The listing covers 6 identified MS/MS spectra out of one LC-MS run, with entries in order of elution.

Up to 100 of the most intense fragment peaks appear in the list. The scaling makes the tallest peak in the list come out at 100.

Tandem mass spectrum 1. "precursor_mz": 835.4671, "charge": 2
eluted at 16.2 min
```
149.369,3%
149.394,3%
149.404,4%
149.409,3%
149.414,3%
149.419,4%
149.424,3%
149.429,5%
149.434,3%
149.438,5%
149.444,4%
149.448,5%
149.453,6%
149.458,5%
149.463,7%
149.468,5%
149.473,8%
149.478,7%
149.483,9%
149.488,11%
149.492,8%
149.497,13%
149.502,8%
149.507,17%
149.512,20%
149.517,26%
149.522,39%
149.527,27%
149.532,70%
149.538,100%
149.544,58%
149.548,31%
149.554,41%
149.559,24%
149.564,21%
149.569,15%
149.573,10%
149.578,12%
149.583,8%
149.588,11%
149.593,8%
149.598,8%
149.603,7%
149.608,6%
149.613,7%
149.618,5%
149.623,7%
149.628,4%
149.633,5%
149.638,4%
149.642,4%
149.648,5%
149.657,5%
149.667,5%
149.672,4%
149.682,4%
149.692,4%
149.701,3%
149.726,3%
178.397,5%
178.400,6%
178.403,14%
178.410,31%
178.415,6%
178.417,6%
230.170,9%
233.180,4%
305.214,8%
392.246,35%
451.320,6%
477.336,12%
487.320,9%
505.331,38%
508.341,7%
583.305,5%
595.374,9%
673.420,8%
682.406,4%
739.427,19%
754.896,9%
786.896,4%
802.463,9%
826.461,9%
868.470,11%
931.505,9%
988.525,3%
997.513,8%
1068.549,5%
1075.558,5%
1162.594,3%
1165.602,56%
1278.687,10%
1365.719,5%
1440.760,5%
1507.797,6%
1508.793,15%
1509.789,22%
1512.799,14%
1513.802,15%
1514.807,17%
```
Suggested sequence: (tmtpro)-SLPAEEGSSGK(tmtpro)
Confidence: firm, 99%
Calculated monoisotopic mass: 1668.9180 Da
Backbone bonds with an ion: 10 of 10
Observed mass: 1668.920 Da
Order not shown by the fragments: none
Fragment assignments: 305.214 -> tag ion | 392.246 -> b1 | 451.320 -> y1 | 477.336 -> a2 | 487.320 -> b2-H2O | 505.331 -> b2 | 508.341 -> y2 | 583.305 -> y9 2+ | 595.374 -> y3 | 673.420 -> b4 | 682.406 -> y4 | 739.427 -> y5 | 802.463 -> b5 | 826.461 -> prec-H2O 2+ | 868.470 -> y6 | 931.505 -> b6 | 988.525 -> b7 | 997.513 -> y7 | 1068.549 -> y8 | 1075.558 -> b8 | 1162.594 -> b9 | 1165.602 -> y9 | 1278.687 -> y10

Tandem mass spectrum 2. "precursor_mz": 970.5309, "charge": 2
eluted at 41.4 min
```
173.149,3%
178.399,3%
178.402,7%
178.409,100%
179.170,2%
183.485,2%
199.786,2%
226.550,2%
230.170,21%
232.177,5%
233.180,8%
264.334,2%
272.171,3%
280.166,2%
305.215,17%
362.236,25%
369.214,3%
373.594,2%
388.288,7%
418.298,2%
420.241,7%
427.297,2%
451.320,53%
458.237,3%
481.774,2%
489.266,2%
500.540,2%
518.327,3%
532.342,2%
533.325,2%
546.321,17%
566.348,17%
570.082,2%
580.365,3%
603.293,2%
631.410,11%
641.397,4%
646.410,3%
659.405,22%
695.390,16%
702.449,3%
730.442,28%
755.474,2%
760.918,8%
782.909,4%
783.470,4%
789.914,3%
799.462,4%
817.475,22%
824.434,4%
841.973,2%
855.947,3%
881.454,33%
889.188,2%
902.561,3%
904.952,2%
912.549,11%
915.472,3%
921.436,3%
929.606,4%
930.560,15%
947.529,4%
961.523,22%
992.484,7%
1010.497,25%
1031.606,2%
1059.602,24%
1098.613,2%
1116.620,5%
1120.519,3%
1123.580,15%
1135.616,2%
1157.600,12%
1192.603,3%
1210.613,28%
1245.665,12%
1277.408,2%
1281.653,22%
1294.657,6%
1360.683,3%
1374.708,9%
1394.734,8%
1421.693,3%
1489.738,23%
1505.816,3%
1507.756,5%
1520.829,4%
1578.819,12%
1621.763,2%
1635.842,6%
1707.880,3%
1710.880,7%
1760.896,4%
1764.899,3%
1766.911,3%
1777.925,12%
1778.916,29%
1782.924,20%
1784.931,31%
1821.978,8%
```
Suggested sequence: (tmtpro)-GPSLASLEGEEDK(tmtpro)
Confidence: firm, 99%
Calculated monoisotopic mass: 1939.0395 Da
Backbone bonds with an ion: 11 of 12
Observed mass: 1939.047 Da
Order not shown by the fragments: P2-S3
Fragment assignments: 305.215 -> tag ion | 362.236 -> b1 | 369.214 -> int(PSLA) | 451.320 -> y1 | 518.327 -> a3 | 546.321 -> b3 | 566.348 -> y2 | 631.410 -> a4 | 641.397 -> b4-H2O | 659.405 -> b4 | 695.390 -> y3 | 702.449 -> a5 | 730.442 -> b5 | 789.914 -> y12 2+ | 799.462 -> b6-H2O | 817.475 -> b6 | 824.434 -> y4 | 881.454 -> y5 | 902.561 -> a7 | 912.549 -> b7-H2O | 930.560 -> b7 | 961.523 -> prec-H2O 2+ | 992.484 -> y6-H2O | 1010.497 -> y6 | 1031.606 -> a8 | 1059.602 -> b8 | 1098.613 -> b9-H2O | 1116.620 -> b9 | 1123.580 -> y7 | 1192.603 -> y8-H2O | 1210.613 -> y8 | 1245.665 -> b10 | 1281.653 -> y9 | 1374.708 -> b11 | 1394.734 -> y10 | 1489.738 -> b12 | 1578.819 -> y12

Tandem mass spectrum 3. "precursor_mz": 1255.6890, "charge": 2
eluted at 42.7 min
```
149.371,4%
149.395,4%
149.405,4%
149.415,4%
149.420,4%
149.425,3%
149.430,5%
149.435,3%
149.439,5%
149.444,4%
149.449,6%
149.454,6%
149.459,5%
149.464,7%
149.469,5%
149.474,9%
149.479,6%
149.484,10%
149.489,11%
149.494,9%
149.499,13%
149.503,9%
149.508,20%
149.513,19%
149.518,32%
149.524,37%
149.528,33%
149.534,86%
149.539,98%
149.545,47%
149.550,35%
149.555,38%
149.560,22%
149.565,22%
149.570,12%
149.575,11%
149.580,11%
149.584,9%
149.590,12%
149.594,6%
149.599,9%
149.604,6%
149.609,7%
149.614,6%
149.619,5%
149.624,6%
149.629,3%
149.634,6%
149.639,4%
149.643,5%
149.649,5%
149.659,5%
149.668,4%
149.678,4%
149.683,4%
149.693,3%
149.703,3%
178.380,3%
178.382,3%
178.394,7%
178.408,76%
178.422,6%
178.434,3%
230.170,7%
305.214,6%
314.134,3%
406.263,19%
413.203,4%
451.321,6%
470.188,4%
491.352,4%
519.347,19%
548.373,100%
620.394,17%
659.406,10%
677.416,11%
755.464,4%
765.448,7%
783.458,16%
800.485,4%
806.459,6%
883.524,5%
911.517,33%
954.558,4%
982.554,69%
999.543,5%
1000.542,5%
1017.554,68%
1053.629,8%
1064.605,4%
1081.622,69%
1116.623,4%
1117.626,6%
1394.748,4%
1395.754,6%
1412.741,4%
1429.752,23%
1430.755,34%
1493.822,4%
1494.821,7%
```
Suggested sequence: (tmtpro)-TITYQAVPSEVPNEEPK(tmtpro)
Confidence: firm, 99%
Calculated monoisotopic mass: 2509.3561 Da
Backbone bonds with an ion: 13 of 16
Observed mass: 2509.363 Da
Order not shown by the fragments: P8-E10, P12-N13
Fragment assignments: 305.214 -> tag ion | 314.134 -> int(PSE) | 406.263 -> b1 | 413.203 -> int(VPSE) | 451.321 -> y1 | 470.188 -> int(PNEE) | 491.352 -> a2 | 519.347 -> b2 | 548.373 -> y2 | 620.394 -> b3 | 659.406 -> y3-H2O | 677.416 -> y3 | 755.464 -> a4 | 765.448 -> b4-H2O | 783.458 -> b4 | 806.459 -> y4 | 883.524 -> a5 | 911.517 -> b5 | 954.558 -> a6 | 982.554 -> b6 | 999.543 -> y6-H2O | 1000.542 -> y6-H2O iso1 | 1017.554 -> y6 | 1053.629 -> a7 | 1064.605 -> b7-NH3 | 1081.622 -> b7 | 1116.623 -> y7 | 1117.626 -> y7 iso1 | 1394.748 -> b10 | 1395.754 -> b10 iso1 | 1429.752 -> y10 | 1430.755 -> y10 iso1 | 1493.822 -> b11

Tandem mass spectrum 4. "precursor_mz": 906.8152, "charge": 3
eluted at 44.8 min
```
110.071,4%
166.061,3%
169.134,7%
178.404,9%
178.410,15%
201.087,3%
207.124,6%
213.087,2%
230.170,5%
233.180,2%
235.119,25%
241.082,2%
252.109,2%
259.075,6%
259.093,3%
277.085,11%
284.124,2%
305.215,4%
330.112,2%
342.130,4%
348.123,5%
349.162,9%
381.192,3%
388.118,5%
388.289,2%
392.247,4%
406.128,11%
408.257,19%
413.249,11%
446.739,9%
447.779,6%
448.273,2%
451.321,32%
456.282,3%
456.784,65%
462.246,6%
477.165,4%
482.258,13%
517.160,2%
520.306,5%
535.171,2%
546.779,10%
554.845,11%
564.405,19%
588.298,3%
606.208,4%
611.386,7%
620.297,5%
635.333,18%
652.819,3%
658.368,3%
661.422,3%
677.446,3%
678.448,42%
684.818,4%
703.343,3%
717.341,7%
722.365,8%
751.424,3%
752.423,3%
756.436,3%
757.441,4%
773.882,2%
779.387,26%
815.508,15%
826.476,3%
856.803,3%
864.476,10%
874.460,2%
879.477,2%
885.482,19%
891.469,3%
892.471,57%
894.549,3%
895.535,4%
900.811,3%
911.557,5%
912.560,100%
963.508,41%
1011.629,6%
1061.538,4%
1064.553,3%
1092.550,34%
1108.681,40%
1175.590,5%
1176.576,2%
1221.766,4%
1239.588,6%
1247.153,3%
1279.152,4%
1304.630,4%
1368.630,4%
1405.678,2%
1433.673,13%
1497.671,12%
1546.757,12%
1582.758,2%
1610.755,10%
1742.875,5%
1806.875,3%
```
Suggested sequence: (tmtpro)-SQDSGIAEM(ox)EELPVPHNIK(tmtpro)
Confidence: firm, 99%
Calculated monoisotopic mass: 2717.4191 Da
Backbone bonds with an ion: 18 of 18
Observed mass: 2717.424 Da
Order not shown by the fragments: none
Fragment assignments: 110.071 -> immonium H | 201.087 -> int(AE) | 207.124 -> int(PH-CO) | 235.119 -> int(PH) | 241.082 -> int(EE-H2O) | 252.109 -> int(HN) | 259.075 -> int(EM(ox)-H2O) | 259.093 -> int(EE) | 277.085 -> int(EM(ox)) | 305.215 -> tag ion | 330.112 -> int(AEM(ox)-H2O) | 348.123 -> int(AEM(ox)) | 349.162 -> int(PHN) | 388.118 -> int(EM(ox)E-H2O) | 392.247 -> b1 | 406.128 -> int(EM(ox)E) | 408.257 -> y4 2+ | 448.273 -> y5-NH3 2+ | 451.321 -> y1 | 456.784 -> y5 2+ | 462.246 -> int(PHNI) | 477.165 -> int(AEM(ox)E) | 520.306 -> b2 | 535.171 -> int(EM(ox)EE) | 554.845 -> y7 2+ | 564.405 -> y2 | 611.386 -> y8 2+ | 635.333 -> b3 | 658.368 -> int(PVPHNI) | 661.422 -> y3-NH3 | 678.448 -> y3 | 722.365 -> b4 | 779.387 -> b5 | 815.508 -> y4 | 864.476 -> a6 | 874.460 -> b6-H2O | 885.482 -> prec-CH4SO 3+ | 892.471 -> b6 | 895.535 -> y5-NH3 | 900.811 -> prec-H2O 3+ | 912.560 -> y5 | 963.508 -> b7 | 1011.629 -> y6 | 1064.553 -> a8 | 1092.550 -> b8 | 1108.681 -> y7 | 1175.590 -> b9-CH4SO | 1221.766 -> y8 | 1239.588 -> b9 | 1304.630 -> b10-CH4SO | 1368.630 -> b10 | 1433.673 -> b11-CH4SO | 1497.671 -> b11 | 1546.757 -> b12-CH4SO | 1582.758 -> a12 | 1610.755 -> b12 | 1742.875 -> b14-CH4SO | 1806.875 -> b14

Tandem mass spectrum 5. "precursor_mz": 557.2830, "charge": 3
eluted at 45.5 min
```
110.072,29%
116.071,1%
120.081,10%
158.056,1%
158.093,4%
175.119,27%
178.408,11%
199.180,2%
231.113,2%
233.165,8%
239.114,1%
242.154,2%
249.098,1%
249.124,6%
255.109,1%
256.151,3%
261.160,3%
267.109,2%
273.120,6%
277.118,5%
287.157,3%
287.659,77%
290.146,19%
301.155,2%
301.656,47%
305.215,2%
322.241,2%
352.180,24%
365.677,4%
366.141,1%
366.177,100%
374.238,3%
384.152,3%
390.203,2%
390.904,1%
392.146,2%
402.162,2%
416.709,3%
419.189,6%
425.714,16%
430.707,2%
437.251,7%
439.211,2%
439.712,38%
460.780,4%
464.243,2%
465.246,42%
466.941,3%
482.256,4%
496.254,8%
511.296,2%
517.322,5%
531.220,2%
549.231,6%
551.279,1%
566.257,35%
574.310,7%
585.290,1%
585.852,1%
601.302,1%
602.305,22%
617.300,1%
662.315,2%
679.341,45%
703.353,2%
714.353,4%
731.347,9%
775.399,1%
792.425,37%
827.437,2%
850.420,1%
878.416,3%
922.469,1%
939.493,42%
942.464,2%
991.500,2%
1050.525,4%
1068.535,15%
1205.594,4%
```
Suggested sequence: (tmtpro)-C(cam)HEFLIFEDR
Confidence: firm, 99%
Calculated monoisotopic mass: 1668.8255 Da
Backbone bonds with an ion: 9 of 9
Observed mass: 1668.827 Da
Order not shown by the fragments: none
Fragment assignments: 110.072 -> immonium H | 120.081 -> immonium F | 158.093 -> y1-NH3 | 175.119 -> y1 | 233.165 -> int(FL-CO) | 239.114 -> int(HE-CO) | 249.098 -> int(HE-H2O) | 249.124 -> int(EF-CO) | 261.160 -> int(FL) | 267.109 -> int(HE) | 273.120 -> y2-NH3 | 277.118 -> int(EF) | 290.146 -> y2 | 301.656 -> b2 2+ | 305.215 -> tag ion | 366.177 -> b3 2+ | 390.203 -> int(EFL) | 392.146 -> int(FED) | 402.162 -> y3-NH3 | 419.189 -> y3 | 430.707 -> b4-H2O 2+ | 437.251 -> a1 | 439.712 -> b4 2+ | 465.246 -> b1 | 496.254 -> b5 2+ | 549.231 -> y4-NH3 | 551.279 -> prec-H2O 3+ | 566.257 -> y4 | 574.310 -> a2 | 602.305 -> b2 | 662.315 -> y5-NH3 | 679.341 -> y5 | 703.353 -> a3 | 731.347 -> b3 | 775.399 -> y6-NH3 | 792.425 -> y6 | 850.420 -> a4 | 878.416 -> b4 | 922.469 -> y7-NH3 | 939.493 -> y7 | 991.500 -> b5 | 1050.525 -> y8-H2O | 1068.535 -> y8 | 1205.594 -> y9

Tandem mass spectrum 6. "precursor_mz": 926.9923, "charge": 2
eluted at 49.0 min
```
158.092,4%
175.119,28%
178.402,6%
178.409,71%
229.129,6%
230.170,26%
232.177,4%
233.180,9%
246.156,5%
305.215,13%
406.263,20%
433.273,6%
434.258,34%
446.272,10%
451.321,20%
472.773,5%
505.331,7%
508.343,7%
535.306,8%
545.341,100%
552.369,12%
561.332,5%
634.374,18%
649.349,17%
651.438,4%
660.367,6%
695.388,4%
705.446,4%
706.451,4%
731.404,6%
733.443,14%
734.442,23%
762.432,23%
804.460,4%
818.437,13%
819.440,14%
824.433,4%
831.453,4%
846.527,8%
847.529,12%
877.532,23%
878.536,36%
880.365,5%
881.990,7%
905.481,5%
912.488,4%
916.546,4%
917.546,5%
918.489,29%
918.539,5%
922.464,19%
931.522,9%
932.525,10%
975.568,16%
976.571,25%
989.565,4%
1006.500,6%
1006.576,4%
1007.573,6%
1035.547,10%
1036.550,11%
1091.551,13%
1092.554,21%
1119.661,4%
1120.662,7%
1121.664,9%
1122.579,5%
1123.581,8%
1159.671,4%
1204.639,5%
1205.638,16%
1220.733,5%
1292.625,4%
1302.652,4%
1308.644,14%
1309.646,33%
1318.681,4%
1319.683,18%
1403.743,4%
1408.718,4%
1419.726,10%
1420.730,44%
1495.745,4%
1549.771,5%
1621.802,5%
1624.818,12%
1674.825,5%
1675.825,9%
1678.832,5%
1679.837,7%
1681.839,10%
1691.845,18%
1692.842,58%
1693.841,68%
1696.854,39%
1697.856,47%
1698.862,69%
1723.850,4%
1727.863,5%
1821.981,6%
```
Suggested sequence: (tmtpro)-ETNLC(cam)LSADVSLAR
Confidence: firm, 99%
Calculated monoisotopic mass: 1851.9685 Da
Backbone bonds with an ion: 12 of 13
Observed mass: 1851.970 Da
Order not shown by the fragments: S11-L12
Fragment assignments: 158.092 -> y1-NH3 | 175.119 -> y1 | 229.129 -> y2-NH3 | 246.156 -> y2 | 305.215 -> tag ion | 406.263 -> a1 | 434.258 -> b1 | 446.272 -> y4 | 535.306 -> b2 | 545.341 -> y5 | 649.349 -> b3 | 660.367 -> y6 | 731.404 -> y7 | 734.442 -> a4 | 762.432 -> b4 | 818.437 -> y8 | 922.464 -> b5 | 931.522 -> y9 | 932.525 -> y9 iso1 | 1035.547 -> b6 | 1036.550 -> b6 iso1 | 1091.551 -> y10 | 1122.579 -> b7 | 1204.639 -> y11 | 1308.644 -> b9 | 1318.681 -> y12 | 1419.726 -> y13
Further peaks fit a co-eluting peptide: (tmtpro)-TVEVLEPEVTK(tmtpro)/2 at m/z 926.55, with 451.321 -> y1 | 505.331 -> b2 | 552.369 -> y2 | 634.374 -> b3 | 651.438 -> y3 | 733.443 -> b4 | 846.527 -> b5 | 877.532 -> y5 | 975.568 -> b6 | 1006.576 -> y6 | 1119.661 -> y7

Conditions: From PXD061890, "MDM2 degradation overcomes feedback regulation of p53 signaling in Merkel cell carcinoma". Biological source: Homo sapiens. The study tests whether degrading MDM2 (KTX-049, KT-253) activates p53 more potently than inhibiting it (DS-3032) in Merkel cell carcinoma. In this dataset, virus-positive MCC cell lines MKL-1 and WaGa were treated in triplicate with DMSO, KTX-049 or DS-3032 for 1 or 24 h. Their proteomes were profiled by TMT multiplexing, with each run being one fraction of a cell-line plex. Peptides were generated by digestion with trypsin. The instrument was Orbitrap Fusion Lumos, and the fragmentation method was HCD.